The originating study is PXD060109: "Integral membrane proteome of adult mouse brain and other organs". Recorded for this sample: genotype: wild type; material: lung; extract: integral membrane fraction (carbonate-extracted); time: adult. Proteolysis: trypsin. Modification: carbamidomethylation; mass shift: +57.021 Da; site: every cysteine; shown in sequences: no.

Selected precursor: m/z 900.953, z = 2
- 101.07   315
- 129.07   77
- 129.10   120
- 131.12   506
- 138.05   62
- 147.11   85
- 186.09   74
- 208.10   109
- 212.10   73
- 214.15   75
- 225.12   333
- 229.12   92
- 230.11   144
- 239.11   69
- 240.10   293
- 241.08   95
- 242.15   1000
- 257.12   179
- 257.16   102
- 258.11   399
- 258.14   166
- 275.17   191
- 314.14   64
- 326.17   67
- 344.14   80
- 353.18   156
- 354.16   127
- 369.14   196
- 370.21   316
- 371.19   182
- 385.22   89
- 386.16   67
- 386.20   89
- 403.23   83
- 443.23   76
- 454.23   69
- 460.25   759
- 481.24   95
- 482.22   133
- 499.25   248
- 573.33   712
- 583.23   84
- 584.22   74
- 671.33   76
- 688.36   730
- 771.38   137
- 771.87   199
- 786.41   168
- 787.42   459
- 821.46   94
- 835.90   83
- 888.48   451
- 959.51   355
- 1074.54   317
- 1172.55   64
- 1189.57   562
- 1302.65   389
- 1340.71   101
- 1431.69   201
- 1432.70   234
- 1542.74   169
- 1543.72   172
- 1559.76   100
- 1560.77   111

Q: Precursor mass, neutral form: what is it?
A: Neutral mass = 2 × (m/z − 1.00728) = 1799.891 Da.

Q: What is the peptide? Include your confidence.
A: LQQELDDATVDLGQQK
Match probability: 0.99

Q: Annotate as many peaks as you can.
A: 101.07 immonium Q, 129.10 y1-H2O, 147.11 y1, 186.09 internal GQ, 214.15 a2, 225.12 b2-NH3, 229.12 internal LD, 230.11 internal QE-CO, 240.10 internal QE-H2O, 242.15 b2, 257.12 internal QQ, 257.16 y2-H2O, 258.11 internal QE, 258.14 y2-NH3, 275.17 y2, 314.14 internal GQQ, 344.14 internal LDD, 353.18 b3-NH3, 370.21 b3, 371.19 internal QEL, 385.22 y3-H2O, 386.20 y3-NH3, 403.23 y3, 443.23 y4-NH3, 460.25 y4, 481.24 b4-H2O, 482.22 b4-NH3, 499.25 b4, 573.33 y5, 671.33 y6-NH3, 688.36 y6, 771.38 y14-H2O++, 771.87 y14-NH3++, 787.42 y7, 835.90 y15-NH3++, 888.48 y8, 959.51 y9, 1074.54 y10, 1172.55 y11-NH3, 1189.57 y11, 1302.65 y12, 1431.69 y13, 1432.70 y13 isotope, 1542.74 y14-NH3, 1559.76 y14, 1560.77 y14 isotope

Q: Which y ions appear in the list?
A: y1, y2, y3, y4, y5, y6, y7, y8, y9, y10, y11, y12, y13 and y14.

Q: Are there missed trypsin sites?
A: None present.